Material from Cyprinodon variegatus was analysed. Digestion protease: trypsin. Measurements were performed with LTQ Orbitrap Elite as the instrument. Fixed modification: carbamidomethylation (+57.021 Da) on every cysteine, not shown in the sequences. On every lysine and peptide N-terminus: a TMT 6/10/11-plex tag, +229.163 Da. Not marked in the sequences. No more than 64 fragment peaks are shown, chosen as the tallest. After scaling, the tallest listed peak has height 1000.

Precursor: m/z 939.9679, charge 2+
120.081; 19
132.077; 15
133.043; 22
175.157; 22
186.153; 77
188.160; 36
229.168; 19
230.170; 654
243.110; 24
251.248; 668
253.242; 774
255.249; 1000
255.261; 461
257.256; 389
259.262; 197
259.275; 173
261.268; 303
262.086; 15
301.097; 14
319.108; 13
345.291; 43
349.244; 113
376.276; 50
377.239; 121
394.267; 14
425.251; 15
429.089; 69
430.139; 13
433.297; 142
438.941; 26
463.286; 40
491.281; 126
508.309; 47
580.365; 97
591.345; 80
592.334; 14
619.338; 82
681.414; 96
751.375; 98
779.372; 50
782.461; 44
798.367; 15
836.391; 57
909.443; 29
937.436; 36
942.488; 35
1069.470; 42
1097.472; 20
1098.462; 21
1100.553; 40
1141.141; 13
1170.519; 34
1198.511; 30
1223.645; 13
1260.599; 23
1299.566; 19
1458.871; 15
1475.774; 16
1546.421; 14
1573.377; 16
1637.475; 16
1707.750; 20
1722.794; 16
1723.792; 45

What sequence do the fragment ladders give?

With m/z 939.9679 and charge 2+, the precursor has a neutral mass of 1877.921 Da.

Beginning at water plus a proton (19.018), read the y ions from the C-terminus:
y1 376.276: +357.258 = K(+229.16)
y2 433.297: +57.021 = G
y3 580.365: +147.068 = F
y4 681.414: +101.049 = T
y5 782.461: +101.047 = T
y6 942.488: +160.027 = C(+57.02)
y8 1100.553: +158.065 = a gap that could be A + S, or G + T
y9 1260.599: +160.046 = C(+57.02)
MH+ - last y ion: 618.33 = a stretch that the mass alone does not identify

b series, reading in from the N-terminus, initial value a proton (1.007):
b1 377.239: +376.232 = F with the terminal +229.16
b2 491.281: +114.042 = N
b3 619.338: +128.057 = Q
b4 779.372: +160.034 = C(+57.02)
b5 836.391: +57.019 = G
b6 937.436: +101.045 = T
b7 1097.472: +160.036 = C(+57.02)
b8 1198.511: +101.039 = T
b9 1299.566: +101.055 = T
Between the last b ion and the whole peptide (MH+ - H2O): 561.35 = a stretch that the mass alone does not identify

Matched peptide: FNQCGTCTTFGK. Calculated mass: 1877.917 Da.

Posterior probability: 99%
Marked peaks: 120.081 imm F | 133.043 imm C(cam) | 230.170 cleaved tag | 349.244 a1 | 376.276 y1 | 377.239 b1 | 433.297 y2 | 463.286 a2 | 491.281 b2 | 580.365 y3 | 591.345 a3 | 619.338 b3 | 681.414 y4 | 751.375 a4 | 779.372 b4 | 782.461 y5 | 836.391 b5 | 909.443 a6 | 937.436 b6 | 942.488 y6 | 1069.470 a7 | 1097.472 b7 | 1100.553 y8 | 1170.519 a8 | 1198.511 b8 | 1260.599 y9 | 1299.566 b9